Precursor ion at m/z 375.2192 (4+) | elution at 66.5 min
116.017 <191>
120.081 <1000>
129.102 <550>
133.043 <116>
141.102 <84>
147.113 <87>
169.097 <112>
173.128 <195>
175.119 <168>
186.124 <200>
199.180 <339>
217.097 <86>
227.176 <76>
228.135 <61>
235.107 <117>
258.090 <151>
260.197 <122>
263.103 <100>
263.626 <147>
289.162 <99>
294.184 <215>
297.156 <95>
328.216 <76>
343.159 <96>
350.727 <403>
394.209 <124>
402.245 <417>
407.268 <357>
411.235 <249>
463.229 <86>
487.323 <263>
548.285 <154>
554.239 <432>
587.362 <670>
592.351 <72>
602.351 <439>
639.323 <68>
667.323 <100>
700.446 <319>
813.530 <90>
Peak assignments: y1 175.119; y2 289.162; y3 402.245; y4 587.362; y4²⁺ 294.184; y5 700.446; y5²⁺ 350.727; y6 813.530; y6²⁺ 407.268; y9²⁺ 592.351; b3-H2O 297.156; b4-H2O 394.209; b5-H2O 554.239; b6-H2O 667.323; internal GK 186.124; internal II-CO 199.180; internal II 227.176; internal LN 228.135; internal PC[Carbamidomethyl] 258.090; immonium C(cam) 133.043
Proposed peptides:
#1 EGKPC[Carbamidomethyl]IIIK[Carbamidomethyl]LNR [probable, 90%]
Modified residues: carbamidomethylation on C5 and carbamidomethylation on K9
Elemental formula: C65H116N20O18S
Calculated monoisotopic mass: 1496.8497 Da
Bonds covered: 7 of 11
Taxon: Mus musculus
Precursor neutral mass: 1496.848 Da

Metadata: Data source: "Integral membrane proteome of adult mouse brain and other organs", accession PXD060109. This sample is of Mus musculus origin. Experimental condition: genotype: wild type; material: forebrain; extract: integral membrane fraction (carbonate-extracted); time: adult. Cleavage enzyme: trypsin.